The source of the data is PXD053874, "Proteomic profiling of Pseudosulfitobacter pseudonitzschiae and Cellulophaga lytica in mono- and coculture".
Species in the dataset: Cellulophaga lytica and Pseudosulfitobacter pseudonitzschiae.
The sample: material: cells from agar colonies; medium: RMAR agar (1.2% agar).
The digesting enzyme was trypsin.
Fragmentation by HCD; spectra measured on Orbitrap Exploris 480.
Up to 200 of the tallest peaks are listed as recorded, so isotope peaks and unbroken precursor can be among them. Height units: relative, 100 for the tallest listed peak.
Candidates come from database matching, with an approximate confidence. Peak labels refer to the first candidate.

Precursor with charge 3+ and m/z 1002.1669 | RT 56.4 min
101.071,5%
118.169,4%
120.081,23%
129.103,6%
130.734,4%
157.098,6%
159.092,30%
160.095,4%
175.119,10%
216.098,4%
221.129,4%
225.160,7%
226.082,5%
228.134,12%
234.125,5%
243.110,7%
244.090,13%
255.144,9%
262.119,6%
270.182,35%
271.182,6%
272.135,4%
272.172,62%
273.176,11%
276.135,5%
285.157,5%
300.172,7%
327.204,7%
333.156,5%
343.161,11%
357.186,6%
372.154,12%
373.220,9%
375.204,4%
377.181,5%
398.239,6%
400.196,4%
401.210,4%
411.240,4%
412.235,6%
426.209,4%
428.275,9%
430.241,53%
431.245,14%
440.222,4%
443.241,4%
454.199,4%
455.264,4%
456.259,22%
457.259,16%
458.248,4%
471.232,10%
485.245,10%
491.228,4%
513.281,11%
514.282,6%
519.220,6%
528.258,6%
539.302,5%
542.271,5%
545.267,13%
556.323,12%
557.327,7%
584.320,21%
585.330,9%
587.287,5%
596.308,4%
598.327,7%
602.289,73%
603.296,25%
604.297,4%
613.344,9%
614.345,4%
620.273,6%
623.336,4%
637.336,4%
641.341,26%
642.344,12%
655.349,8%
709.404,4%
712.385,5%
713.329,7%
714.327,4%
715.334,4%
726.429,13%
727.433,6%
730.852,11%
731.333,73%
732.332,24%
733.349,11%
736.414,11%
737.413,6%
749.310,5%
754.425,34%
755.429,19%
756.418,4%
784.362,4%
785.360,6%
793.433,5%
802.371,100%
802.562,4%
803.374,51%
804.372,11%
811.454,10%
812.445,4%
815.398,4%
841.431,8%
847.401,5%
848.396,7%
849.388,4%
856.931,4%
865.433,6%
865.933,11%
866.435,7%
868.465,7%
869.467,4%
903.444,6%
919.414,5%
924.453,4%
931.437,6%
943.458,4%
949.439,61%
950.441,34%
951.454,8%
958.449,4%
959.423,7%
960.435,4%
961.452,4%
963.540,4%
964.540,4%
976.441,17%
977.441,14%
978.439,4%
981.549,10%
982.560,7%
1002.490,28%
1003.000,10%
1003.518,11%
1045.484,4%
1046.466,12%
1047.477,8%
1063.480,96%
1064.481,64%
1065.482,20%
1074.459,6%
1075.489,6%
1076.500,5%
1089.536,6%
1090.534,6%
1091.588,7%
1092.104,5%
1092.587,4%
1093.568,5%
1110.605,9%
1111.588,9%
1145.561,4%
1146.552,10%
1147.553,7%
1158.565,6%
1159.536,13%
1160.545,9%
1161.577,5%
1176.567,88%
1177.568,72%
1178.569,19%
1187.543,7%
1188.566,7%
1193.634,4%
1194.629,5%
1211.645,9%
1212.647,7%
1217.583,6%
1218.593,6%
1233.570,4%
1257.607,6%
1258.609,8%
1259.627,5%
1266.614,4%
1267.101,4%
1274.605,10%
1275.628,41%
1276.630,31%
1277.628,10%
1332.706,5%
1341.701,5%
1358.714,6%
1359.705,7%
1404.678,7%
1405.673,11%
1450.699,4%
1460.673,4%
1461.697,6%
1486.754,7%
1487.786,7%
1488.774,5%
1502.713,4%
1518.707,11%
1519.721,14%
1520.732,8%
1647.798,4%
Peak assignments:
101.071: immonium Q
120.081: immonium F
129.103: a2
157.098: b2
159.092: immonium W
160.095: immonium W 13C
175.119: y1
228.134: int(LN)
234.125: int(NF-CO)
243.110: int(QN)
255.144: y2-NH3
262.119: int(NF)
270.182: b3
272.172: y2
273.176: y2 13C
276.135: int(FQ)
285.157: int(GIGG)
300.172: int(IW)
327.204: int(VLN)
333.156: int(NFA)
343.161: int(NEV)
372.154: int(QNE)
373.220: y3
375.204: int(LNF)
377.181: int(TFQ)
412.235: y4-H2O
430.241: y4
431.245: y4 13C
456.259: b4
491.228: int(TFQN)
513.281: b5
514.282: b5 13C
519.220: int(FQNE)
545.267: y5
556.323: a6
557.327: a6 13C
584.320: b6
602.289: y6
603.296: y6 13C
604.297: y6 13C2
613.344: a7
614.345: a7 13C
623.336: b7-H2O
641.341: b7
642.344: b7 13C
726.429: a8
727.433: a8 13C
731.333: y7
732.332: y7 13C
736.414: b8-H2O
737.413: b8-H2O 13C
754.425: b8
755.429: b8 13C
784.362: y8-H2O
793.433: b9-H2O
802.371: y8
803.374: y8 13C
804.372: y8 13C2
811.454: b9
868.465: b10
869.467: b10 13C
949.439: y9
950.441: y9 13C
963.540: b11-H2O
964.540: b11-H2O 13C
981.549: b11
982.560: b11 13C
1063.480: y10
1064.481: y10 13C
1065.482: y10 13C2
1110.605: b12
1158.565: y11-H2O
1159.536: y11-NH3
1160.545: y11-NH3 13C
1176.567: y11
1177.568: y11 13C
1178.569: y11 13C2
1193.634: b13-H2O
1194.629: b13-H2O 13C
1211.645: b13
1212.647: b13 13C
1258.609: y12-NH3
1266.614: y25-NH3^2+
1275.628: y12
1276.630: y12 13C
1277.628: y12 13C2
1358.714: b14
1404.678: y13
1405.673: y13 13C
1518.707: y14
1519.721: y14 13C
1520.732: y14 13C2
Plausible peptides:
1. GVIWGAGIGGLETFQNEVLNFAEGDGTPR, probability 99%
Modifications: none | Molecular formula: C134H202N36O43 | Calculated mass: 3003.4726 Da | Cleavages seen: 27 of 28 | Neutral mass: 3003.479 Da | Specificity: one end was not made by the enzyme | Stretches of unproven order: G1-V2